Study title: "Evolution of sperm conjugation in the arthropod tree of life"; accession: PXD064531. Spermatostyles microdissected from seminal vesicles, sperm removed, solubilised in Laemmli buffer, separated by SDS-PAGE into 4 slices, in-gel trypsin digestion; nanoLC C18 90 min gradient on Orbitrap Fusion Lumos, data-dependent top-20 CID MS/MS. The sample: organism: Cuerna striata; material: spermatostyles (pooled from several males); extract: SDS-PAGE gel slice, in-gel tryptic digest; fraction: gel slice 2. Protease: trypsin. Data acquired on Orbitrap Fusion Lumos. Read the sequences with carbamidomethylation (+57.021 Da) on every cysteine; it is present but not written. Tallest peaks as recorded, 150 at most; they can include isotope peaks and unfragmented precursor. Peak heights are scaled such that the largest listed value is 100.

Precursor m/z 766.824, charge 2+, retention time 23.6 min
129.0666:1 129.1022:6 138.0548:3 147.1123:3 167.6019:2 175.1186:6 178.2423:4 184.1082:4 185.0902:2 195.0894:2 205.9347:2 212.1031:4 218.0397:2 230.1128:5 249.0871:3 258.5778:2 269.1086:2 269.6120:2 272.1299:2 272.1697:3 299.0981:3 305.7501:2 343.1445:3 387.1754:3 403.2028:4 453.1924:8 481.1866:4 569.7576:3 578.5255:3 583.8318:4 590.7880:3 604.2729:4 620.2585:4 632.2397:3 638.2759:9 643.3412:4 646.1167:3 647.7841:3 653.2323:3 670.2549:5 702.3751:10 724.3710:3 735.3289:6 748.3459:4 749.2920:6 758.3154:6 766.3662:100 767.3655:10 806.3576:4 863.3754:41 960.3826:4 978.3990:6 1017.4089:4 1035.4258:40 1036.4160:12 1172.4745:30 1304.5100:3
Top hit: QTMHGDGAMSNGGNR, almost certain, 99%
PTMs: none
Matched intensity: 42%
Backbone bonds with an ion: 10 of 14
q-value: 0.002
Peak annotations: 129.0666: internal GA | 175.1186: y1 | 212.1031: b2-H2O | 230.1128: b2 | 272.1299: y2-NH3 | 343.1445: b3-H2O | 403.2028: y4 | 481.1866: b4-NH3 | 604.2729: y6 | 653.2323: b6-NH3 | 670.2549: b6 | 735.3289: y7 | 758.3154: prec-NH3(2+) | 806.3576: y8 | 863.3754: y9 | 960.3826: y10-H2O | 978.3990: y10 | 1017.4089: y11-H2O | 1035.4258: y11 | 1172.4745: y12